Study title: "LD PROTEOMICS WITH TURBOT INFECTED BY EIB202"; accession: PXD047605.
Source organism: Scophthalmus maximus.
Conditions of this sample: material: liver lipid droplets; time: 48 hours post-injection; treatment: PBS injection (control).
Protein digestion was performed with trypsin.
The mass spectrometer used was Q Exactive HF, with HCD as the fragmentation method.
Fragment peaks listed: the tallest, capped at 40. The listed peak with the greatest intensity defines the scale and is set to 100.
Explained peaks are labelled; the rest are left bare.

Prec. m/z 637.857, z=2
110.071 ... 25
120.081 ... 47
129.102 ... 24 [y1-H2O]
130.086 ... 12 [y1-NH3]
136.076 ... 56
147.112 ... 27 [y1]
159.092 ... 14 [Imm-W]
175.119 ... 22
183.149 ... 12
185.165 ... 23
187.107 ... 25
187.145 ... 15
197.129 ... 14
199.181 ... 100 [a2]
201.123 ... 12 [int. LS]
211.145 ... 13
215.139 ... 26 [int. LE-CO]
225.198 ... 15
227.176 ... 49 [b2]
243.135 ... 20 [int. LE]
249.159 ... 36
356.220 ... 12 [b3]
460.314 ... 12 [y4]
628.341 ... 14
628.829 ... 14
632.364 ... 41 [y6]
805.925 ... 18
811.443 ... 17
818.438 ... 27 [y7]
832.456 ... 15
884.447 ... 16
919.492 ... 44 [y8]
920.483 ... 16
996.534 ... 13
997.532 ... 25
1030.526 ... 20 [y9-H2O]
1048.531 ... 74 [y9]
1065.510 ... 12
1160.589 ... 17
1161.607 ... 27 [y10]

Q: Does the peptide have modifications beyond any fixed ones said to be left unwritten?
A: None to report.

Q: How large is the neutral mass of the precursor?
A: 1273.699 Da, obtained as 2 × (m/z − 1.00728).

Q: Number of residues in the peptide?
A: Number of residues: 11.

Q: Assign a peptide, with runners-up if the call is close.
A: ILETWGDLLSK
Match confidence: very high

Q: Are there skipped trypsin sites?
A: The peptide contains none.

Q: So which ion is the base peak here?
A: m/z: 199.181 | Ion: a2 | Description: the first 2 residues (IL), charge 1+, minus CO

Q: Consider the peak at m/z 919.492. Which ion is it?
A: m/z 919.492, ion y8, the last 8 residues (TWGDLLSK), charge 1+.